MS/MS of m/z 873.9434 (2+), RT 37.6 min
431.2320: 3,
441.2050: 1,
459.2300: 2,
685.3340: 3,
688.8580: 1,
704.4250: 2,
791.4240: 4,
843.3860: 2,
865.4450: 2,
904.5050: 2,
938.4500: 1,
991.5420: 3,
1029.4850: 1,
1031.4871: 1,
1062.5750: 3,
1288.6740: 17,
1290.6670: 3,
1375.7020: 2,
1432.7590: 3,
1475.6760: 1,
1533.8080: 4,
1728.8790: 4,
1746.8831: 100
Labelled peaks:
m/z 441.2050: b6-H2O
m/z 791.4240: y8
m/z 843.3860: b10
m/z 904.5050: y9
m/z 938.4500: b11-H2O
m/z 991.5420: y10
m/z 1062.5750: y11
m/z 1288.6740: y13
m/z 1375.7020: y14
m/z 1746.8831: prec
Possible identities: {"GGVTGSPEASISGSKGDLK": "90%"}
Mods: none
Precursor error: -4.2 ppm
Share of listed intensity explained: 82%
Bonds covered: 6 of 18
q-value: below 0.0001
Organism: Homo sapiens
Order not fixed by the main ion series: G1-G5, P7-E8, S12-K19

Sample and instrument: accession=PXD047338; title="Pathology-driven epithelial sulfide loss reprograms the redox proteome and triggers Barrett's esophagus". The sample is from Homo sapiens. Experimental condition: material: esophageal biopsy. The proteins underwent trypsin digestion. Run on timsTOF Pro 2.